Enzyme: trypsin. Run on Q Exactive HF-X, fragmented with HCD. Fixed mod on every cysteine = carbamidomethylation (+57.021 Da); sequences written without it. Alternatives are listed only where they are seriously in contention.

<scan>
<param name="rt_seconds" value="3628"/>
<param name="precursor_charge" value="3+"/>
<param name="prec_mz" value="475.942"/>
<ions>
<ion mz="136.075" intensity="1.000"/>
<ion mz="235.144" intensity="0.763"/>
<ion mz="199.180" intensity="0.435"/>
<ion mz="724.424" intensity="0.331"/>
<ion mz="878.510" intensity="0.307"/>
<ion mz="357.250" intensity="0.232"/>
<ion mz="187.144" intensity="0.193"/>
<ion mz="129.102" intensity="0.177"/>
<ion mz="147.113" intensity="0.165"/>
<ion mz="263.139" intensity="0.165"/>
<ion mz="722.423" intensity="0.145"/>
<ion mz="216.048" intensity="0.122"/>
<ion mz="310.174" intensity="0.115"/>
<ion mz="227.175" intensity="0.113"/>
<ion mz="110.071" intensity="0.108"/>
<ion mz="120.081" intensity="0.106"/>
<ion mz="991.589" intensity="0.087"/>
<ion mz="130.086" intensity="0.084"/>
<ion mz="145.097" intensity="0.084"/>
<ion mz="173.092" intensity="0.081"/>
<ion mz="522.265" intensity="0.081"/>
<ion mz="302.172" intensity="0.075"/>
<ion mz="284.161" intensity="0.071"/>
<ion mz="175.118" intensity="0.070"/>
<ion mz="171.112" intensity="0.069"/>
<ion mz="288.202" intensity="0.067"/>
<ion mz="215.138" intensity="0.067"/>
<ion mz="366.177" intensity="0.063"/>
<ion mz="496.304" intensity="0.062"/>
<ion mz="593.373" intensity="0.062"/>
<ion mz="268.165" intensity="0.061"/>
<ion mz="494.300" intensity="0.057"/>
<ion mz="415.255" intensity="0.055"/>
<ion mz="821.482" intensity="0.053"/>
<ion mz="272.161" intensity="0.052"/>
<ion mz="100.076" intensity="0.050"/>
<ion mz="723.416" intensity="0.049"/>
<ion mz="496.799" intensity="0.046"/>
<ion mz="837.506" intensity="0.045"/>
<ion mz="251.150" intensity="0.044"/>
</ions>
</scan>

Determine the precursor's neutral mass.
The neutral mass is 1424.804 Da, from (m/z − 1.00728) × 3.

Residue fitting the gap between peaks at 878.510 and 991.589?
gap=113.079; residue=leucine or isoleucine (L/I); residue mass=113.084

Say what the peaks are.
147.113 → y1+
357.250 → y3+
494.300 → y4+
593.373 → y5+
722.423 → y6+
821.482 → y7+
878.510 → y8+
991.589 → y9+
496.304 → y9++
263.139 → b2+
129.102 → y1-H2O+
130.086 → y1-NH3+
235.144 → a2+
145.097 → int(AT-CO)
171.112 → int(VA)
173.092 → int(AT)
187.144 → int(TL-CO)
215.138 → int(TL)
272.161 → int(VAT)
366.177 → int(EVH)
110.071 → H immonium
136.075 → Y immonium

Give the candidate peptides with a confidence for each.
YVATLGVEVHPLK
Confidence in the match: confident
Alternative assignments: none in contention

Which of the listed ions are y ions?
y1, y3, y4, y5, y6, y7, y8 and y9.